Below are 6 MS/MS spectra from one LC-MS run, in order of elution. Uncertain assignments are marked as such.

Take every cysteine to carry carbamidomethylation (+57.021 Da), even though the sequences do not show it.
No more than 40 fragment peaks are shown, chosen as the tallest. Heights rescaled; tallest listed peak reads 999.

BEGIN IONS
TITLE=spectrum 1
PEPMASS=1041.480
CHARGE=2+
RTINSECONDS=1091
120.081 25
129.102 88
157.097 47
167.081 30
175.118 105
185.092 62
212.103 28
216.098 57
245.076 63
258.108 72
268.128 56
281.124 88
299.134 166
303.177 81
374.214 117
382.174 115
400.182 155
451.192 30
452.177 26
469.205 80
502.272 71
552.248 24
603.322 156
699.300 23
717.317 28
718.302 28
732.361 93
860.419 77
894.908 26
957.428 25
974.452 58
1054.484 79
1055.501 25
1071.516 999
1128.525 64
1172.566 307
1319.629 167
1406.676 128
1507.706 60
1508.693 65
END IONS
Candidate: SSTPSNTSFTPNQETQAQR at M+1 (confidence 0.85)
Chemical formula: C84H133N27O35
Intensity explained: 83%
Neutral mass: 2080.945 Da (M+1 peak)
Peak identities: 1071.516 y9 | 1172.566 y10 | 1319.629 y11 | 299.134 internal PSN | 603.322 y5 | 400.182 internal TPSN | 1406.676 y12 | 374.214 y3 | 175.118 y1 | 732.361 y6 | 281.124 internal PSN-18 | 303.177 y2 | 469.205 internal PNQE | 1054.484 y9-17 | 860.419 y7 | 258.108 b3-18 | 502.272 y4 | 185.092 internal PS | 1507.706 y13 | 216.098 internal NT | 157.097 internal PS-28 | 167.081 internal PS-18 | 212.103 internal PN | 894.908 y16-17(2+) | 120.081 immonium F | 957.428 y8-17

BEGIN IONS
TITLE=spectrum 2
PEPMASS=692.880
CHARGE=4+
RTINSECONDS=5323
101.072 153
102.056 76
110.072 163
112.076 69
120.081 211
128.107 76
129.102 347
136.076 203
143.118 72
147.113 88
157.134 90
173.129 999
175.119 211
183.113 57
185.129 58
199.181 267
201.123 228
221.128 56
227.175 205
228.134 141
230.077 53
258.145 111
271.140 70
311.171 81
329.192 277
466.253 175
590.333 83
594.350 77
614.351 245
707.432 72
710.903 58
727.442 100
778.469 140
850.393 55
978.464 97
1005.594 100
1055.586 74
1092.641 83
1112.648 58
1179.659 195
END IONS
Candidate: TVGAVVVDHEGNVAAAVSSGGLALKHPGR (confidence 0.90)
Chemical formula: C119H198N38O38
Intensity explained: 58%
Neutral mass: 2767.491 Da
Peak identities: 173.129 a2 | 329.192 y3 | 201.123 b2 | 175.119 y1 | 1179.659 y12 | 466.253 y4 | 110.072 immonium H | 228.134 internal VGA | 778.469 y7 | 258.145 b3 | 1005.594 y10 | 157.134 internal LA-28 | 590.333 y12(2+) | 311.171 b4-18 | 594.350 y5 | 102.056 immonium E | 707.432 y6 | 271.140 internal GNV | 710.903 y15(2+) | 185.129 internal LA | 183.113 b2-18

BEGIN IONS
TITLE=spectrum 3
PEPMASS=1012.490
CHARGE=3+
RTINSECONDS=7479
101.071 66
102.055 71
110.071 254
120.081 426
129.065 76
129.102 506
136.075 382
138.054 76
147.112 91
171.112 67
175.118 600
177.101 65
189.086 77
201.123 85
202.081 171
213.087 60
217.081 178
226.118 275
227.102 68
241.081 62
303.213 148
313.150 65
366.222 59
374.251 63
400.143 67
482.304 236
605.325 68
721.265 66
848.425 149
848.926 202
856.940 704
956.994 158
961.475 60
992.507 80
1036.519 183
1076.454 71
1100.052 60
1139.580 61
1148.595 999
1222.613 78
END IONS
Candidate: SESNSSFPQSASLPPYFSQGPSNRPPIR at M+1 (confidence 0.80)
Neutral mass: 3034.448 Da (M+1 peak)
Peak identities: 1148.595 y21(2+) | 856.940 y15(2+) | 175.118 y1 | 120.081 immonium F | 136.075 immonium Y | 226.118 internal PQ | 482.304 y4 | 848.926 y15-17(2+)+i | 217.081 b2 | 202.081 internal SN | 956.994 y17(2+) | 848.425 y15-17(2+) | 201.123 internal SL | 992.507 y18(2+) | 189.086 a2 | 102.055 immonium E | 400.143 b4-18 | 721.265 b7-18 | 101.071 immonium Q | 313.150 internal PQS | 1139.580 y21-18(2+) | 1100.052 y20(2+)

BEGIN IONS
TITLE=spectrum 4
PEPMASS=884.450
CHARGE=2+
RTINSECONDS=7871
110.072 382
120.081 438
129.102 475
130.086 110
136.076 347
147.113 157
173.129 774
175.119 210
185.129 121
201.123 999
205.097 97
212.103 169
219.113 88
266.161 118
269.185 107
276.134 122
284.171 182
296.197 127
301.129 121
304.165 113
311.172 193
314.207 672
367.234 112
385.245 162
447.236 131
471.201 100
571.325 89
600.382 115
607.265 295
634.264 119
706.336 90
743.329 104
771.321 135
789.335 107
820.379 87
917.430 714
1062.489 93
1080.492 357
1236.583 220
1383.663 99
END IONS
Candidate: SLLAFGVYPNVCYHK (confidence 0.99)
Chemical formula: C83H122N20O21S
Intensity explained: 92%
Neutral mass: 1766.885 Da
Peak identities: 201.123 b2 | 173.129 a2 | 917.430 y7 | 314.207 b3 | 129.102 y1-18 | 120.081 immonium F | 110.072 immonium H | 1080.492 y8 | 136.076 immonium Y | 607.265 y4 | 1236.583 y10 | 311.172 internal PNV | 284.171 y2 | 212.103 internal PN | 385.245 b4 | 147.113 y1 | 771.321 internal PNVCYH | 447.236 y3 | 296.197 b3-18 | 276.134 internal AFG | 301.129 internal YH | 185.129 internal LA | 634.264 internal PNVCY | 266.161 y2-18 | 304.165 internal FGV | 367.234 b4-18 | 130.086 y1-17 | 471.201 internal PNVC | 1383.663 y11 | 205.097 internal FG | 706.336 y5 | 571.325 b6-18 | 219.113 internal AF | 820.379 y6

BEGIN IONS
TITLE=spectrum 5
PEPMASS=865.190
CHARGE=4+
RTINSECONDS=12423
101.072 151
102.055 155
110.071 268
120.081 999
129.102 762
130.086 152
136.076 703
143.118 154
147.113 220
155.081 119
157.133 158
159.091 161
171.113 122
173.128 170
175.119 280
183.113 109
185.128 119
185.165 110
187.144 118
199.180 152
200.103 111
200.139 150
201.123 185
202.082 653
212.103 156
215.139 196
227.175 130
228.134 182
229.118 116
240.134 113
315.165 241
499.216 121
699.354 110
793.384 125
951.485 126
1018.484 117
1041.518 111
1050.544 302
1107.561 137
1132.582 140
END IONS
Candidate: SNLAGFEVEAIINPTNADIDLKDDLGNTLEKK (confidence 0.90)
Chemical formula: C150H245N39O54
Intensity explained: 47%
Neutral mass: 3456.731 Da
Peak identities: 120.081 immonium F | 129.102 y1-18 | 202.082 b2 | 1050.544 y19(2+) | 315.165 b3 | 147.113 y1 | 102.055 immonium E | 130.086 y1-17 | 1132.582 y10 | 1107.561 y20(2+) | 951.485 y17(2+) | 499.216 internal PTNAD | 1018.484 b10

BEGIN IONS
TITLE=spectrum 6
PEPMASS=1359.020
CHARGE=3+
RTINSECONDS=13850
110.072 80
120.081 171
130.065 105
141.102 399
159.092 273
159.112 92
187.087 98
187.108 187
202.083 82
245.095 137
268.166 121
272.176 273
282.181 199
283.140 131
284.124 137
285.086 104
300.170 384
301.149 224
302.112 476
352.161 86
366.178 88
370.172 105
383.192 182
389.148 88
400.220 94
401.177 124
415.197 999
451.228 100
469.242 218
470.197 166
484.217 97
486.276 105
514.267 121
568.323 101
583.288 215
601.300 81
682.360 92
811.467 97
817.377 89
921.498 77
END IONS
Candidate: IWDVSVNSVVSTFPM(ox)GSTVLDQQLGCLWQKDHLLSV (confidence 0.60)
Neutral mass: 4074.038 Da
Peak identities: 415.197 b3 | 302.112 internal WD | 300.170 b2 | 159.092 immonium W | 272.176 a2 | 301.149 internal SVN | 583.288 b5-18 | 187.108 y2-18 | 120.081 immonium F | 245.095 internal PM(ox) | 283.140 internal SVN-18 | 514.267 b4 | 811.467 y7 | 400.220 internal VSVN | 682.360 b6-18 | 366.178 internal DHL | 389.148 internal PM(ox)GS | 202.083 internal NS | 601.300 b5 | 110.072 immonium H

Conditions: The sample was obtained from Homo sapiens. Experimental condition: material: peripheral blood mononuclear cells; treatment: untreated control; extract: nuclear proteins; method: Q Exactive LC-MS/MS. MS2 fragmentation method: HCD.